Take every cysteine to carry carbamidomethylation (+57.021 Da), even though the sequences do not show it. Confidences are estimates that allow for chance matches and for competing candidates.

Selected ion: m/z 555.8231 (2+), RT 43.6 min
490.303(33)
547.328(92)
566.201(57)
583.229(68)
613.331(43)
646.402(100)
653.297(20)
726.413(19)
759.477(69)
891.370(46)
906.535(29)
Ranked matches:
  GFFLVGPFVK | 99%
Modified residues: none; Theoretical neutral mass: 1109.6274 Da; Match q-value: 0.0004; Protein: Photosystem I reaction center subunit XI, chloroplastic (PSAL, Q9SUI4); Protein positions: 112-121; Observed mass: 1109.632 Da; Peptide ends: one end was not made by the enzyme; Order taken from the database: G1-F2, P7-K10
Peak annotations:
| m/z | ion |
|---|---|
| 490.303 | y4 |
| 547.328 | y5 |
| 646.402 | y6 |
| 759.477 | y7 |
| 906.535 | y8 |

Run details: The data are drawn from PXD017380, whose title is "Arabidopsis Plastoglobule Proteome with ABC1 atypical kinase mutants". Organism of origin: Arabidopsis thaliana. The sample: strain: Col-0; time: 2.5 weeks growth; medium: soil, 16 hour photoperiod. Digestion enzyme: trypsin. Mass spectrometer used: Q Exactive.